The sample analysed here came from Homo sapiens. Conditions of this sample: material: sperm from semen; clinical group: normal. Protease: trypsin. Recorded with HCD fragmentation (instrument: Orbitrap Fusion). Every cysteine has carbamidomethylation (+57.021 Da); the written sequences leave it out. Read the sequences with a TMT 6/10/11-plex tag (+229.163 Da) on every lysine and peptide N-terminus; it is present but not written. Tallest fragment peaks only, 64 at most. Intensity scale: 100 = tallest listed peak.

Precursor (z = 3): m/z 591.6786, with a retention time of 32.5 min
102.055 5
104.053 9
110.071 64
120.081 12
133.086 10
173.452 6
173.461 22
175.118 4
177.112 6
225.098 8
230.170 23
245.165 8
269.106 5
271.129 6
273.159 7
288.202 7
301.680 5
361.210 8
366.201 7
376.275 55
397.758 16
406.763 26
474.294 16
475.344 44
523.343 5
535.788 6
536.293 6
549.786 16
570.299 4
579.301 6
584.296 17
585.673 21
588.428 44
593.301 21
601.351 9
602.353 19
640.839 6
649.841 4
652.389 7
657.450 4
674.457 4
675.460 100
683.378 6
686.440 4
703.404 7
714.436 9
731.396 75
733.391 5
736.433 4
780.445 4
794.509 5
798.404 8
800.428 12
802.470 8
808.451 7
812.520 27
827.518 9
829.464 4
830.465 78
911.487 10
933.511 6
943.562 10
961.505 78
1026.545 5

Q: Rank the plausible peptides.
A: MIQEVMHSLVK
Match probability: 99%
Other contenders: -

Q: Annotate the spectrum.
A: 102.055 = Imm-E, 104.053 = Imm-M, 110.071 = Imm-H, 225.098 = internal-HS, 230.170 = whole tag, 269.106 = internal-MH, 361.210 = b1, 376.275 = y1, 397.758 = y5-18^2, 406.763 = y5^2, 474.294 = b2, 475.344 = y2, 549.786 = b7^2, 584.296 = b8-18^2, 585.673 = parent-18^3, 588.428 = y3, 593.301 = b8^2, 602.353 = b3, 640.839 = b9-18^2, 649.841 = b9^2, 657.450 = y4-18, 675.460 = y4, 703.404 = a4, 731.396 = b4, 794.509 = y5-18, 802.470 = a5, 812.520 = y5, 830.465 = b5, 933.511 = a6, 943.562 = y6, 961.505 = b6
Likely interfering peptide: SINGILFPGGSVDLR, charge 3, m/z 592.01; its peaks: 175.118 = y1, 288.202 = y2, 601.351 = b4, 714.436 = b5, 800.428 = y8, 827.518 = b6